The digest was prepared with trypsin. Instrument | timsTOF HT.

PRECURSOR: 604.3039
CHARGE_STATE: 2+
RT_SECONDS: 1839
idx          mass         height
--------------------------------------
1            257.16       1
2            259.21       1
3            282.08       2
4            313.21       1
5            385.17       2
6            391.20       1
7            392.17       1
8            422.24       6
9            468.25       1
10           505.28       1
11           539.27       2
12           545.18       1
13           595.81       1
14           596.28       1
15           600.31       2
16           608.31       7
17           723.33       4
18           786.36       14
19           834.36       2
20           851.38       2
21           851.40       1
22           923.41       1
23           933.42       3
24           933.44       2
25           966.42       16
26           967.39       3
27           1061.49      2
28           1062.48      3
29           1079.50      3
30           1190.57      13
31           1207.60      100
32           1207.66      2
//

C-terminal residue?
It is lysine (K).

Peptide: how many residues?
Length: 10 residues.

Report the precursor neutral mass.
1206.593 Da, found by subtracting 1.00728 from the m/z and multiplying the difference by 2.

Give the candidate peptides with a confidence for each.
1. KLDQDADFQK | 99%

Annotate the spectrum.
1207.60 p | 966.42 y8 | 786.36 b7 | 608.31 y5 | 422.24 y3 | 723.33 y6 | 1079.50 y9 | 1062.48 y9-NH3 | 933.42 b8 | 1061.49 b9 | 834.36 y7-NH3 | 851.38 y7 | 600.31 b5 | 385.17 b7-NH3 2+ | 468.25 b4-NH3

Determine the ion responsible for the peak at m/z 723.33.
The peak at m/z 723.33 belongs to y6, i.e. the last 6 residues (DADFQK), charge 1+.